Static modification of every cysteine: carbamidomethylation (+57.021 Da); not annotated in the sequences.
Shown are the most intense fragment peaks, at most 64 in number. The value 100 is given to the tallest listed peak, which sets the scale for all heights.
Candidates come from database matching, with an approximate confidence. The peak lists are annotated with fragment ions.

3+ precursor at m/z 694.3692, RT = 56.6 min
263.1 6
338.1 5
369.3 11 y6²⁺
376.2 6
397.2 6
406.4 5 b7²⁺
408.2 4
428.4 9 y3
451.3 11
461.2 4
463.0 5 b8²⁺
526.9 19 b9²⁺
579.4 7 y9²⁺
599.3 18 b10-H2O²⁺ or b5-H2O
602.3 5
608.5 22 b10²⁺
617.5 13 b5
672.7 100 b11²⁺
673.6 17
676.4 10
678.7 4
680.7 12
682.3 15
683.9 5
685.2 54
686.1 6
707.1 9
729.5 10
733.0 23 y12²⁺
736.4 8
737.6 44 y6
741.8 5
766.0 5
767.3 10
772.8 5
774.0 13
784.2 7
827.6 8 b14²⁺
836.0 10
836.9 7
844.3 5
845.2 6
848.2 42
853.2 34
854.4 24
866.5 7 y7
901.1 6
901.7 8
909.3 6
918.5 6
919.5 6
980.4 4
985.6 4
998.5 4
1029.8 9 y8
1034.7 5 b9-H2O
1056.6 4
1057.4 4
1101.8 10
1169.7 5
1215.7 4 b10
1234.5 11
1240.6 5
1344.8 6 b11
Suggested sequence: ER[Label:13C(6)]PDLPPIQYEPVLCSR[Label:13C(6)] 0.90
Molecular formula: C79[13C]12H145N25O28S; Calculated monoisotopic mass: 2080.0814 Da; Mass error: +2.1 ppm; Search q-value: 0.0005; Source protein: Protein transport protein Sec23A (Sec23a, Q01405); Precursor neutral mass: 2080.086 Da; Order not fixed by the main ion series: E1-L5, P12-L14, C15-R17

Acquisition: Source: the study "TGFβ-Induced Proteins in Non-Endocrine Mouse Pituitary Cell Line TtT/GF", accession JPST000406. The analysed material came from Mus musculus. Conditions of this sample: strain: TtT/GF; material: cultured cells; silac mix: vehicle (light) and TGFβ (heavy); fraction: fraction 4. Proteolytic enzyme: trypsin. The instrument in this experiment was LTQ Orbitrap. Expect fragment mass errors of up to 0.5 m/z.